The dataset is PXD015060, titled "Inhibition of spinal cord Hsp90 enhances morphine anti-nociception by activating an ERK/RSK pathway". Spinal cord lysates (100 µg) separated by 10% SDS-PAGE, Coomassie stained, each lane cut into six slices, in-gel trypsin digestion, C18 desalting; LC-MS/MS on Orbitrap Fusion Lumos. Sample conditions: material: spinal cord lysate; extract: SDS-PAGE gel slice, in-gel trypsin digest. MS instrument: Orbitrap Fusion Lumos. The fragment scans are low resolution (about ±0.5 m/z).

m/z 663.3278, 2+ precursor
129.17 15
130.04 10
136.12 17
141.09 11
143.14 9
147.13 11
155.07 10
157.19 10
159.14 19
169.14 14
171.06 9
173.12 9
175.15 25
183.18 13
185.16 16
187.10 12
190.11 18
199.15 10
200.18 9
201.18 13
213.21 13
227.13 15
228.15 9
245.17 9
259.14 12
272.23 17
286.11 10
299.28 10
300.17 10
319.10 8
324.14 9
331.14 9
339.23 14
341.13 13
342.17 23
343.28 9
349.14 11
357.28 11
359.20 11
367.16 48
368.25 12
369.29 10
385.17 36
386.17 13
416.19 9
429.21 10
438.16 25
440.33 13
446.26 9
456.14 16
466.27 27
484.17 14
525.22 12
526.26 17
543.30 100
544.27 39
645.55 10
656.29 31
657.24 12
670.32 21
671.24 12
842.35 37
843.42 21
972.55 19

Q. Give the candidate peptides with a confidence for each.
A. (-17.03)-QDGTVWIPSPSR (99%)

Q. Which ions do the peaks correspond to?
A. 175.15: y1, 359.20: y3, 446.26: y4, 543.30: y5, 656.29: y6, 842.35: y7, 227.13: b2, 385.17: b4, 484.17: b5, 670.32: b6, 245.17: y2-NH3, 342.17: y3-NH3, 429.21: y4-NH3, 526.26: y5-NH3, 367.16: b4-H2O, 466.27: b5-H2O, 199.15: a2, 456.14: a5, 159.14: W immonium, 368.25: b4-H2O 13C, 386.17: b4 13C, 544.27: y5 13C, 657.24: y6 13C, 671.24: b6 13C, 843.42: y7 13C